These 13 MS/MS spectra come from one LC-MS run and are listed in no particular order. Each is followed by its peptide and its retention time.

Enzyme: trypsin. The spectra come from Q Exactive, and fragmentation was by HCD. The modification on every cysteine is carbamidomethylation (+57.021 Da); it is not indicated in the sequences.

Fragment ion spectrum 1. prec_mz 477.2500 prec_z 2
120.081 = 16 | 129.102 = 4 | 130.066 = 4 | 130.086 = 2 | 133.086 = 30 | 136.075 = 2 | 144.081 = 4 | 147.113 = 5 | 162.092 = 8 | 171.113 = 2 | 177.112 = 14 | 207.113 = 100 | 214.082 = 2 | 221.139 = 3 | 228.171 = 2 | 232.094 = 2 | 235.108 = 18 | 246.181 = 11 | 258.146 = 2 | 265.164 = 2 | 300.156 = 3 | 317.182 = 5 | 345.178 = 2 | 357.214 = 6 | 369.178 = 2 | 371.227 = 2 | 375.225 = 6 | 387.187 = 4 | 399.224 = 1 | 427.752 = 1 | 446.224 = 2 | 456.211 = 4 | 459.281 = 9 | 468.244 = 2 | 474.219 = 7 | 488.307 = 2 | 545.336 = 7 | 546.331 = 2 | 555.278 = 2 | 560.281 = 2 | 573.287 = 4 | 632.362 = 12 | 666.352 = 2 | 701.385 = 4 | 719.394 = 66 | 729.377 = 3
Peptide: SFSSGIEVK
Assignment confidence: 99%
Labelled peaks: 147.113 (y1); 246.181 (y2); 375.225 (y3); 488.307 (y4); 632.362 (y6); 719.394 (y7); 235.108 (b2); 129.102 (y1-H2O); 130.086 (y1-NH3); 228.171 (y2-H2O); 357.214 (y3-H2O); 701.385 (y7-H2O); 207.113 (a2); 468.244 (p-H2O^2+); 171.113 (internal-GI); 214.082 (internal-SSG-H2O); 232.094 (internal-SSG); 258.146 (internal-SGI); 300.156 (internal-GIE); 345.178 (internal-SSGI); 387.187 (internal-SGIE); 399.224 (internal-GIEV); 120.081 (imm F)
Retention time: 40.8 min

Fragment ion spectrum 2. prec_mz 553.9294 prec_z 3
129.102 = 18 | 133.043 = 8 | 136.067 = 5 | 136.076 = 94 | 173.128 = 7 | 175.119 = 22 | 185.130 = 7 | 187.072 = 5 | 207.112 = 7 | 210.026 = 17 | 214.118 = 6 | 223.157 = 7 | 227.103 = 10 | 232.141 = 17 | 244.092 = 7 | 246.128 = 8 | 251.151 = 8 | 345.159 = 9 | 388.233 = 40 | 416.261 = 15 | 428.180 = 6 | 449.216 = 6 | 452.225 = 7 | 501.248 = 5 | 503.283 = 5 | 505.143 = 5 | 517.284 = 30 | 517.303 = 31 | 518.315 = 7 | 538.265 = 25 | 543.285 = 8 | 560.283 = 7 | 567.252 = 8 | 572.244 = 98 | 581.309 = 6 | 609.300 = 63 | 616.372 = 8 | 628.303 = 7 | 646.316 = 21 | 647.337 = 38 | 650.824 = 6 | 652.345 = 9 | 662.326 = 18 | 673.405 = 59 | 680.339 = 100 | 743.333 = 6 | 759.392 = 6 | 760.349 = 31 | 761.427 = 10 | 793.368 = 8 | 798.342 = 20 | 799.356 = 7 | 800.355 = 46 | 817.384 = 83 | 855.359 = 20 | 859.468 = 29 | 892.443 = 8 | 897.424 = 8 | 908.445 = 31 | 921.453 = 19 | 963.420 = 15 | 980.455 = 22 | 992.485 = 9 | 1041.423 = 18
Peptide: HIDTAAAYGNEEGVGR
Assignment confidence: 99%
Labelled peaks: 175.119 (y1); 232.141 (y2); 388.233 (y4); 646.316 (y6); 760.349 (y7); 817.384 (y8); 980.455 (y9); 251.151 (b2); 538.265 (b5); 609.300 (b6); 680.339 (b7); 743.333 (b15^2+); 628.303 (y6-H2O); 800.355 (y8-NH3); 963.420 (y9-NH3); 449.216 (b4-H2O); 662.326 (b7-H2O); 223.157 (a2); 581.309 (a6); 652.345 (a7); 187.072 (internal-EG); 214.118 (internal-AAA); 244.092 (internal-NE); 136.076 (imm Y)
Retention time: 33.0 min

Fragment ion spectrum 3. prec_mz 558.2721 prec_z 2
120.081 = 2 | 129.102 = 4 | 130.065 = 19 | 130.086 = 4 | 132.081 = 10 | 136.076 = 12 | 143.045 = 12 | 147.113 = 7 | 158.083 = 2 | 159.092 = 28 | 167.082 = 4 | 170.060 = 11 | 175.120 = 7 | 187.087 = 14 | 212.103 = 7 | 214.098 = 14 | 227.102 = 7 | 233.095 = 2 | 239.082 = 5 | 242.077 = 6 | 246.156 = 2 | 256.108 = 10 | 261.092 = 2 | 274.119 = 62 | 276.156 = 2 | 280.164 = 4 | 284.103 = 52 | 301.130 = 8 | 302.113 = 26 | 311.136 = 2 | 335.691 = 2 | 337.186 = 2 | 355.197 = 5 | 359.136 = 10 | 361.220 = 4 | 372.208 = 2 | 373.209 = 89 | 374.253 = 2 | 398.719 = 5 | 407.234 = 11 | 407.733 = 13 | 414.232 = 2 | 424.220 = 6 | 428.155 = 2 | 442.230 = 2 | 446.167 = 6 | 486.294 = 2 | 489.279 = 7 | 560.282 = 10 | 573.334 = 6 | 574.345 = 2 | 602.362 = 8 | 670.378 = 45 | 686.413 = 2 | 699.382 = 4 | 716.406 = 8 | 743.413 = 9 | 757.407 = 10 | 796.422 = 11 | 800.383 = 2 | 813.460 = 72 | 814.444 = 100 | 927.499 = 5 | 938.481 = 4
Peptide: DWGSPSIPEK
Assignment confidence: 99%
Labelled peaks: 147.113 (y1); 276.156 (y2); 373.209 (y3); 486.294 (y4); 670.378 (y6); 335.691 (y6^2+); 757.407 (y7); 302.113 (b2); 359.136 (b3); 446.167 (b4); 129.102 (y1-H2O); 130.086 (y1-NH3); 355.197 (y3-H2O); 796.422 (y8-H2O); 398.719 (y8-H2O^2+); 284.103 (b2-H2O); 428.155 (b4-H2O); 274.119 (a2); 227.102 (internal-PE); 159.092 (imm W)
Probable co-eluting peptide: WNPNIQSVR, 2+, precursor 557.29. Ions: 175.120 (y1); 301.130 (b2); 361.220 (y3); 489.279 (y4); 602.362 (y5); 716.406 (y6); 813.460 (y7); 927.499 (y8)
Retention time: 45.0 min

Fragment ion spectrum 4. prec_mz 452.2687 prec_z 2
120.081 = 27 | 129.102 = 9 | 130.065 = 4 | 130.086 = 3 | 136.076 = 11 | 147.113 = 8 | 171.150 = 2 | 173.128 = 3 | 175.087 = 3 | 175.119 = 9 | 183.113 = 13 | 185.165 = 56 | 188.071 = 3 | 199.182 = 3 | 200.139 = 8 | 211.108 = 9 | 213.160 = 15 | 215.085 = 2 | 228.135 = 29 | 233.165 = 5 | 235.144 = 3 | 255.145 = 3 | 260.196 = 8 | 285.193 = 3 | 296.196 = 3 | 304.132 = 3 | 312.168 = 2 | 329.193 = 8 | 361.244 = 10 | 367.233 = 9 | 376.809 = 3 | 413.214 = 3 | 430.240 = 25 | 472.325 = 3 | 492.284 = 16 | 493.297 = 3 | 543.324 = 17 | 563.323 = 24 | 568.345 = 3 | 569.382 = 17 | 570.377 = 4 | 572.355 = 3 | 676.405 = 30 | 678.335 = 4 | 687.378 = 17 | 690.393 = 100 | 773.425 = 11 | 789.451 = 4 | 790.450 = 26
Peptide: LNLAMTLK
Assignment confidence: 99%
Labelled peaks: 147.113 (y1); 260.196 (y2); 361.244 (y3); 492.284 (y4); 563.323 (y5); 676.405 (y6); 790.450 (y7); 228.135 (b2); 129.102 (y1-H2O); 130.086 (y1-NH3); 773.425 (y7-NH3); 211.108 (b2-NH3); 200.139 (a2); 304.132 (internal-AMT)
Retention time: 57.6 min

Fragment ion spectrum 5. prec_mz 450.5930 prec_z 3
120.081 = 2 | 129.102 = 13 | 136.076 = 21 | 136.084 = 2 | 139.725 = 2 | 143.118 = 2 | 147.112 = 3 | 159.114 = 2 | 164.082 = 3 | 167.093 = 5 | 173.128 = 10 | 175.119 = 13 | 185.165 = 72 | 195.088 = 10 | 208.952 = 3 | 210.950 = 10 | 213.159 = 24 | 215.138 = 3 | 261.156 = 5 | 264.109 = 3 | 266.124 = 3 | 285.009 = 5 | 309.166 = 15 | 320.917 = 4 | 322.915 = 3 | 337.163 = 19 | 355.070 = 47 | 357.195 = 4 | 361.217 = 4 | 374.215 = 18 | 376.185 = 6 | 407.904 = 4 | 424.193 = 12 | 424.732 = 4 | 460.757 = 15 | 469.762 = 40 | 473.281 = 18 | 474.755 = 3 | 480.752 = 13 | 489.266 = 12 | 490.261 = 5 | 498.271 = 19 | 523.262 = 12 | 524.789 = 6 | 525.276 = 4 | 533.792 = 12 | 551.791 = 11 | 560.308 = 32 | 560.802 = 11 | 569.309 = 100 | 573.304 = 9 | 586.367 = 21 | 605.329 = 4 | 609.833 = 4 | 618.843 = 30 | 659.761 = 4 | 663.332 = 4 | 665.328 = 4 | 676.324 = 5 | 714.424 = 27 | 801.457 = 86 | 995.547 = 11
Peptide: IVAAGHSQLVAQR
Assignment confidence: 99%
Labelled peaks: 175.119 (y1); 374.215 (y3); 473.281 (y4); 586.367 (y5); 714.424 (y6); 801.457 (y7); 469.762 (y8^2+); 995.547 (y9); 498.271 (y9^2+); 533.792 (y10^2+); 569.309 (y11^2+); 618.843 (y12^2+); 213.159 (b2); 460.757 (y8-H2O^2+); 489.266 (y9-H2O^2+); 524.789 (y10-H2O^2+); 525.276 (y10-NH3^2+); 560.308 (y11-H2O^2+); 560.802 (y11-NH3^2+); 609.833 (y12-H2O^2+); 185.165 (a2); 167.093 (internal-GH-CO); 195.088 (internal-GH); 266.124 (internal-AGH); 337.163 (internal-AAGH)
Retention time: 29.9 min

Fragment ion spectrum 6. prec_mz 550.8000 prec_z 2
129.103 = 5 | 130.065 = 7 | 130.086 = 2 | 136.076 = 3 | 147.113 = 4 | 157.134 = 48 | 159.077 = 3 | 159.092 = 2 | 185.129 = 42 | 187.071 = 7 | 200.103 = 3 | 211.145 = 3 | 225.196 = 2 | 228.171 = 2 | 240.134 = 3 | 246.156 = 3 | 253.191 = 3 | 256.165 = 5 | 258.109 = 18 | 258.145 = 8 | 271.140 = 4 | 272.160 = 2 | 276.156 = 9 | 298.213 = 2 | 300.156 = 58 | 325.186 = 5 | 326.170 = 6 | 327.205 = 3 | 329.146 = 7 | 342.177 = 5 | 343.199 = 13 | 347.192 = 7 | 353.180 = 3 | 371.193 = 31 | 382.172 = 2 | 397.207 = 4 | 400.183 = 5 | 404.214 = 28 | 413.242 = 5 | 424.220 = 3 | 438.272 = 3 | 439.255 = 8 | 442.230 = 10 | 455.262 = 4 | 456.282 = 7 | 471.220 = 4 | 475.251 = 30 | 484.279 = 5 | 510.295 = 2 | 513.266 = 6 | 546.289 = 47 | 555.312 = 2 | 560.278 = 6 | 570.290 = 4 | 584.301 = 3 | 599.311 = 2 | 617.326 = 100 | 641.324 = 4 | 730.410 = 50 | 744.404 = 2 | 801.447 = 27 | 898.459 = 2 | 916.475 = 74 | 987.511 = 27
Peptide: LADALAAAGAEK
Assignment confidence: 99%
Labelled peaks: 147.113 (y1); 276.156 (y2); 347.192 (y3); 404.214 (y4); 475.251 (y5); 546.289 (y6); 617.326 (y7); 730.410 (y8); 801.447 (y9); 916.475 (y10); 987.511 (y11); 185.129 (b2); 300.156 (b3); 371.193 (b4); 484.279 (b5); 555.312 (b6); 129.103 (y1-H2O); 130.086 (y1-NH3); 258.145 (y2-H2O); 599.311 (y7-H2O); 898.459 (y10-H2O); 353.180 (b4-H2O); 157.134 (a2); 272.160 (a3); 343.199 (a4); 456.282 (a5); 159.077 (internal-AD-CO); 187.071 (internal-AD); 200.103 (internal-AAG); 256.165 (internal-ALA); 258.109 (internal-ADA); 271.140 (internal-AAAG); 327.205 (internal-ALAA); 329.146 (internal-AGAE)
Retention time: 39.6 min

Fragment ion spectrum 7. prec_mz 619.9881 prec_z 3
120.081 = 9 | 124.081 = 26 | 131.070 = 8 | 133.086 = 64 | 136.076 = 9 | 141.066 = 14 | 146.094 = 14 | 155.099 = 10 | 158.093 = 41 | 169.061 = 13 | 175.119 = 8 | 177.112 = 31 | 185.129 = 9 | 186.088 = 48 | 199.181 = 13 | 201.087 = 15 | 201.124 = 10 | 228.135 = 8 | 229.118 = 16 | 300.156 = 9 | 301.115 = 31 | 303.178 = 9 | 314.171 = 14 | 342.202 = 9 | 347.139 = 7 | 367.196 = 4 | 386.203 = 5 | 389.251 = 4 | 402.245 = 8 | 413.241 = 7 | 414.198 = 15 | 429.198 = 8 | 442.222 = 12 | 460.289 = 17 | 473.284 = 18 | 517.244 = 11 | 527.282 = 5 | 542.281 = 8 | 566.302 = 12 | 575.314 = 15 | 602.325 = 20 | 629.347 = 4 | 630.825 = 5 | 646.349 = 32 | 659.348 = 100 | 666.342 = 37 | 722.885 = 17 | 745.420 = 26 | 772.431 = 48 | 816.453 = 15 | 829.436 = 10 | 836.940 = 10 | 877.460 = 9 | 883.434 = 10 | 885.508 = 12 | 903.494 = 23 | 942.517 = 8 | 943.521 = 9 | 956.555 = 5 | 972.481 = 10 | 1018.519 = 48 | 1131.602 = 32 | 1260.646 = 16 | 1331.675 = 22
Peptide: NADLIAEIDSAVADANKK
Assignment confidence: 99%
Labelled peaks: 389.251 (y3); 460.289 (y4); 575.314 (y5); 646.349 (y6); 745.420 (y7); 816.453 (y8); 903.494 (y9); 1018.519 (y10); 1131.602 (y11); 566.302 (y11^2+); 1260.646 (y12); 630.825 (y12^2+); 1331.675 (y13); 666.342 (y13^2+); 722.885 (y14^2+); 836.940 (y16^2+); 186.088 (b2); 301.115 (b3); 414.198 (b4); 527.282 (b5); 169.061 (b2-NH3); 158.093 (a2); 386.203 (a4); 185.129 (internal-IA); 201.087 (internal-AE); 201.124 (internal-DL-CO); 229.118 (internal-DL); 300.156 (internal-ADL); 314.171 (internal-IAE); 342.202 (internal-DLI); 413.241 (internal-ADLI); 429.198 (internal-AEID)
Retention time: 81.6 min

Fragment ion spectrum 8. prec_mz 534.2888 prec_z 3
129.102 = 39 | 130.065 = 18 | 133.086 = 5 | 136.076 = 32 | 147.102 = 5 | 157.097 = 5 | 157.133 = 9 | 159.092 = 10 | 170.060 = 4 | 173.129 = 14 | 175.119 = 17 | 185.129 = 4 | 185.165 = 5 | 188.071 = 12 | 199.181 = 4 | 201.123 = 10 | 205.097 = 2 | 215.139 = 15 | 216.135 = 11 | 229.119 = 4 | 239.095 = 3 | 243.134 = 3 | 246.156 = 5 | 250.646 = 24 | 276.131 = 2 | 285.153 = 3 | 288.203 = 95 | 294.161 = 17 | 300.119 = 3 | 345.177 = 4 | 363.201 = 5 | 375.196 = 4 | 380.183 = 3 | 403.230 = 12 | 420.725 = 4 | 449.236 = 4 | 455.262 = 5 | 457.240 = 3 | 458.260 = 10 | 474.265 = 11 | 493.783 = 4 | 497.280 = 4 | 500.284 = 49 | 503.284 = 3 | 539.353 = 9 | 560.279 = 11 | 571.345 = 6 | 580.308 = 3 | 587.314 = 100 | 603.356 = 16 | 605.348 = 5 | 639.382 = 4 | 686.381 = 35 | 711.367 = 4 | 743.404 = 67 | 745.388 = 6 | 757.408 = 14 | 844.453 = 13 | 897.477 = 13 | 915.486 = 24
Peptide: SKEILDATGVSPDLR
Assignment confidence: 99%
Labelled peaks: 175.119 (y1); 288.203 (y2); 403.230 (y3); 500.284 (y4); 250.646 (y4^2+); 587.314 (y5); 294.161 (y5^2+); 743.404 (y7); 844.453 (y8); 216.135 (b2); 345.177 (b3); 458.260 (b4); 571.345 (b5); 757.408 (b7); 915.486 (b9); 285.153 (y5-H2O^2+); 363.201 (y7-H2O^2+); 420.725 (b8-H2O^2+); 449.236 (b9-H2O^2+); 129.102 (internal-GV-CO); 157.097 (internal-GV); 201.123 (internal-LD-CO); 215.139 (internal-EI-CO); 229.119 (internal-LD); 243.134 (internal-EI); 300.119 (internal-SPD)
Retention time: 50.3 min

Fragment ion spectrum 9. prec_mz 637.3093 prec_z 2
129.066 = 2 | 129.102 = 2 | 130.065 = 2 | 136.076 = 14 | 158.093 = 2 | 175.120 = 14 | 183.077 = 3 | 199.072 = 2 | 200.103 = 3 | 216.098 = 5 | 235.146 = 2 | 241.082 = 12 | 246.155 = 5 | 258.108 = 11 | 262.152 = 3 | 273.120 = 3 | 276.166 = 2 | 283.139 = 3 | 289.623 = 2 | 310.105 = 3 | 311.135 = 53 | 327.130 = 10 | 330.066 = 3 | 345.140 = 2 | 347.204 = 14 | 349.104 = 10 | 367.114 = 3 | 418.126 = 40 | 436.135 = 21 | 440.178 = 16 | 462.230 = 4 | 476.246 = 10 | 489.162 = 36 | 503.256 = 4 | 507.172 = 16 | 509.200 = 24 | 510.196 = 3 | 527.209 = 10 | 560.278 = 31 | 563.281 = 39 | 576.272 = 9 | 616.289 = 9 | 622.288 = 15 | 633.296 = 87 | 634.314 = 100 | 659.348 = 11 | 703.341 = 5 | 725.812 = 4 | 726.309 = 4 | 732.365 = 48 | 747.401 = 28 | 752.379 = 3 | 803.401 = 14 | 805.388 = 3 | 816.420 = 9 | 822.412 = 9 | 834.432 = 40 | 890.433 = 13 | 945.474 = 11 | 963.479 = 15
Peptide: [Gln->pyro-Glu]-QAQESIASEATR
Assignment confidence: 90%
Labelled peaks: 175.120 (y1); 276.166 (y2); 347.204 (y3); 476.246 (y4); 563.281 (y5); 634.314 (y6); 747.401 (y7); 834.432 (y8); 963.479 (y9); 183.077 (b2); 311.135 (b3); 440.178 (b4); 527.209 (b5); 158.093 (y1-NH3); 816.420 (y8-H2O); 945.474 (y9-H2O); 509.200 (b5-H2O); 622.288 (b6-H2O); 283.139 (a3); 200.103 (internal-AQ); 258.108 (internal-QE); 327.130 (internal-QES-H2O); 345.140 (internal-QES)
Retention time: 37.2 min

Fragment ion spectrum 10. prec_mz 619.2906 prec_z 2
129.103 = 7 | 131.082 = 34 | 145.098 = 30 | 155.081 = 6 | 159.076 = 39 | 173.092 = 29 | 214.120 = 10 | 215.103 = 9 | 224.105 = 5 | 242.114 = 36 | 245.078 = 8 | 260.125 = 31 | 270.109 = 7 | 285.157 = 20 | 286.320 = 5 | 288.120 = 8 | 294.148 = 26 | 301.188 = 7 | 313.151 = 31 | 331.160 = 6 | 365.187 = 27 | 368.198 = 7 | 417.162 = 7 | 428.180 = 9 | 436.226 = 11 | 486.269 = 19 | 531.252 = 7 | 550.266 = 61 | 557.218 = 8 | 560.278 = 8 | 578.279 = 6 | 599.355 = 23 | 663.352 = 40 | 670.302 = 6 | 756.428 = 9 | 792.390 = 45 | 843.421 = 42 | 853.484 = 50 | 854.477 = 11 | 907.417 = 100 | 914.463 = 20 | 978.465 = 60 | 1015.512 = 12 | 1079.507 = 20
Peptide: SATADEINAAM[Oxidation]K
Assignment confidence: 99%
Labelled peaks: 294.148 (y2); 365.187 (y3); 436.226 (y4); 550.266 (y5); 663.352 (y6); 792.390 (y7); 907.417 (y8); 978.465 (y9); 1079.507 (y10); 159.076 (b2); 260.125 (b3); 331.160 (b4); 129.103 (y1-H2O); 301.188 (y3-CH4SO); 486.269 (y5-CH4SO); 599.355 (y6-CH4SO); 843.421 (y8-CH4SO); 914.463 (y9-CH4SO); 1015.512 (y10-CH4SO); 531.252 (y10-H2O^2+); 242.114 (b3-H2O); 313.151 (b4-H2O); 428.180 (b5-H2O); 557.218 (b6-H2O); 670.302 (b7-H2O); 131.082 (a2); 145.098 (internal-AT-CO); 155.081 (internal-AT-H2O); 173.092 (internal-AT); 245.078 (internal-DE); 270.109 (internal-TAD-H2O); 288.120 (internal-TAD); 417.162 (internal-TADE)
Retention time: 27.7 min

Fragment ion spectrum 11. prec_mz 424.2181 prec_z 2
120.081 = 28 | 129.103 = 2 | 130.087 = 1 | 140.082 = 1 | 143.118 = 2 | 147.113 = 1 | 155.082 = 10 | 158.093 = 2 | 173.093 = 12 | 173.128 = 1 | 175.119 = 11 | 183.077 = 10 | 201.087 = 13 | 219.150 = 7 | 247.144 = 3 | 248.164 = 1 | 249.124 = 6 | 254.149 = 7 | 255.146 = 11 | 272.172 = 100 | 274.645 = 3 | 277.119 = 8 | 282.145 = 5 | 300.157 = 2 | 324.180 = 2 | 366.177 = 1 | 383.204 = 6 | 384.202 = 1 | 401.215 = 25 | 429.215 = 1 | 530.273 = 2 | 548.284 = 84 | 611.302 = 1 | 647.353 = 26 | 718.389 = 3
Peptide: EAVFEPR
Assignment confidence: 99%
Labelled peaks: 175.119 (y1); 272.172 (y2); 401.215 (y3); 548.284 (y4); 274.645 (y4^2+); 647.353 (y5); 324.180 (y5^2+); 718.389 (y6); 201.087 (b2); 300.157 (b3); 158.093 (y1-NH3); 255.146 (y2-NH3); 383.204 (y3-H2O); 530.273 (y4-H2O); 183.077 (b2-H2O); 282.145 (b3-H2O); 429.215 (b4-H2O); 173.093 (a2); 219.150 (internal-VF-CO); 247.144 (internal-VF); 249.124 (internal-FE-CO); 277.119 (internal-FE); 120.081 (imm F)
Retention time: 34.1 min

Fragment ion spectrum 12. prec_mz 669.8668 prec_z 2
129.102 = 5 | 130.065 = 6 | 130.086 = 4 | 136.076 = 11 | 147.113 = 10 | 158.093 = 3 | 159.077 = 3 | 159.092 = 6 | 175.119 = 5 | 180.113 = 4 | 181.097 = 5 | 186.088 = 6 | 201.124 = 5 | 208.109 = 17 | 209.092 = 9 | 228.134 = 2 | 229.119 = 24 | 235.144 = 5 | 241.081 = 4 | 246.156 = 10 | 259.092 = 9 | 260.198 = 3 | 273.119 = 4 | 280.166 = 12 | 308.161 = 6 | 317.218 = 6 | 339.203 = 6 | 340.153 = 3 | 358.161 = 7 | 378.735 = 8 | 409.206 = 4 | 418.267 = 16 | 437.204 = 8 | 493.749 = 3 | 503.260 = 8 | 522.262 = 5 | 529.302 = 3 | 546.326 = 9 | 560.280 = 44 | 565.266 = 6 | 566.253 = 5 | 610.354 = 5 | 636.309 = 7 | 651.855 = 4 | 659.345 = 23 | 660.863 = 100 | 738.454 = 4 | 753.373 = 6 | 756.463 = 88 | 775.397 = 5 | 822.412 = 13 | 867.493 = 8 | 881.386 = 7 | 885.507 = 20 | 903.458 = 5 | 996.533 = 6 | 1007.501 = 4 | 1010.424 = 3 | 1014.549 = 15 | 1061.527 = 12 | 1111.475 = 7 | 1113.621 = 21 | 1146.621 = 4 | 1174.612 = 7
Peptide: QPVEEPLQTGIK
Assignment confidence: 99%
Labelled peaks: 147.113 (y1); 260.198 (y2); 317.218 (y3); 418.267 (y4); 546.326 (y5); 756.463 (y7); 378.735 (y7^2+); 885.507 (y8); 1014.549 (y9); 1113.621 (y10); 129.102 (y1-H2O); 130.086 (y1-NH3); 529.302 (y5-NH3); 738.454 (y7-H2O); 867.493 (y8-H2O); 996.533 (y9-H2O); 208.109 (b2-H2O); 209.092 (b2-NH3); 308.161 (b3-NH3); 437.204 (b4-NH3); 565.266 (b5-H2O); 775.397 (b7-H2O); 903.458 (b8-H2O); 1061.527 (b10-H2O); 1174.612 (b11-H2O); 660.863 (p-H2O^2+); 159.077 (internal-TG); 201.124 (internal-VE-CO); 229.119 (internal-VE); 241.081 (internal-EE-H2O); 259.092 (internal-EE); 339.203 (internal-PLQ); 340.153 (internal-VEE-H2O); 358.161 (internal-VEE); 610.354 (internal-PLQTGI)
Retention time: 42.9 min

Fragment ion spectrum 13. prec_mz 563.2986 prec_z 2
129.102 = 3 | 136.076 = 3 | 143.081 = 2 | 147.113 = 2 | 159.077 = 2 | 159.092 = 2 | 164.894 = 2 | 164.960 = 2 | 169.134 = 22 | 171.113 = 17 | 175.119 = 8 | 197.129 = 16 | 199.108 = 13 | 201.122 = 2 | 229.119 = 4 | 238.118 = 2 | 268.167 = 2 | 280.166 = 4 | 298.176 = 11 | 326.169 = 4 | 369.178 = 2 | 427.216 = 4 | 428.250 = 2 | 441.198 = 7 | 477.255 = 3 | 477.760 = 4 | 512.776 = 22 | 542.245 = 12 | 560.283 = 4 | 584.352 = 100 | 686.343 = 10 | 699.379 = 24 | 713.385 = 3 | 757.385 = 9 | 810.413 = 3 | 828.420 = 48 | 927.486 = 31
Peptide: TPVEDPAAAVR
Assignment confidence: 99%
Labelled peaks: 175.119 (y1); 584.352 (y6); 699.379 (y7); 828.420 (y8); 927.486 (y9); 512.776 (y10^2+); 199.108 (b2); 298.176 (b3); 427.216 (b4); 542.245 (b5); 810.413 (y8-H2O); 280.166 (b3-H2O); 171.113 (a2); 143.081 (internal-AA); 169.134 (internal-PV-CO); 197.129 (internal-PV); 201.122 (internal-VE-CO); 229.119 (internal-VE); 326.169 (internal-PVE); 441.198 (internal-PVED)
Retention time: 36.5 min